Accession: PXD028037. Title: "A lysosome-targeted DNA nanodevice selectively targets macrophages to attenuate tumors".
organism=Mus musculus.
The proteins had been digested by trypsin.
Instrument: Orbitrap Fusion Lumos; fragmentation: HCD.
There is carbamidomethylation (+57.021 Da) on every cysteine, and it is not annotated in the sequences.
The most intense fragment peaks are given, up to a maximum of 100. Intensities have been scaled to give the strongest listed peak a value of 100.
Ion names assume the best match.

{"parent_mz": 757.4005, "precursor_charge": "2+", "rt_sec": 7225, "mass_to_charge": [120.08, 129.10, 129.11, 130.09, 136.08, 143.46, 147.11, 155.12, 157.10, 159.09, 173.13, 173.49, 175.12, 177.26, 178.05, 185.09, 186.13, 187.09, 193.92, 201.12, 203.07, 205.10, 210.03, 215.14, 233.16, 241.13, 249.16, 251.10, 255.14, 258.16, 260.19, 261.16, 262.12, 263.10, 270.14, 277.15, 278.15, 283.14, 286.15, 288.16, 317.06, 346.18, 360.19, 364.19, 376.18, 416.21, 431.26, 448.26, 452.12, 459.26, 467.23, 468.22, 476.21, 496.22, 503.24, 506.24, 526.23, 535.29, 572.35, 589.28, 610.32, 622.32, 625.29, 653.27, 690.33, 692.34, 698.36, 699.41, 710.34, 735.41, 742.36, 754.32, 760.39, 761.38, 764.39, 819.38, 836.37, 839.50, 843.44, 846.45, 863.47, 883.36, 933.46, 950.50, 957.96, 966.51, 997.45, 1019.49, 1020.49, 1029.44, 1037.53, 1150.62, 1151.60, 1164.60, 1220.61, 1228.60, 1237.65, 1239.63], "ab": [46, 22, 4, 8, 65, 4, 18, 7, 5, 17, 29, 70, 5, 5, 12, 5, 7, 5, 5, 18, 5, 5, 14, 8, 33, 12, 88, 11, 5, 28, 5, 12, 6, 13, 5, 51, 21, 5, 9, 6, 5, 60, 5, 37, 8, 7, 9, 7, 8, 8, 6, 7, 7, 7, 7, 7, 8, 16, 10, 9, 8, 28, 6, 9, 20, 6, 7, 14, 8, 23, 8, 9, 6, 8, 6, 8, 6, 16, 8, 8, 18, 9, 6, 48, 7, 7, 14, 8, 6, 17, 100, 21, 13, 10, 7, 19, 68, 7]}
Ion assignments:
147.11,y1 +K
278.15,y2 +M
448.26,y4 +AV
535.29,y5 +S
622.32,y6 +S
735.41,y7 +L
863.47,y8 +Q
950.50,y9 +S
1037.53,y10 +S
1150.62,y11 +I
1237.65,y12 +S
277.15,b2 +LY
364.19,b3 +S
129.10,y1-H2O
130.09,y1-NH3
846.45,y8-NH3
1220.61,y12-NH3
610.32,y12-H2O++
346.18,b3-H2O
459.26,b4-H2O
761.38,b7-H2O
249.16,a2
173.13,int(SI-CO)
201.12,int(SI)
251.10,int(YS)
270.14,int(SIS-H2O)
288.16,int(SIS)
416.21,int(ISSQ)
136.08,immonium Y
Best match: LYSISSQLSSAVMK
Reliability: 99%
Theoretical neutral mass: 1512.7858 Da
Explained intensity: 53%
Backbone bonds with an ion: 11 of 13
Protein match: Pro-interleukin-16 (Il16, O54824)
Residues: 980-993
Organism: Mus musculus
Measured neutral mass: 1512.786 Da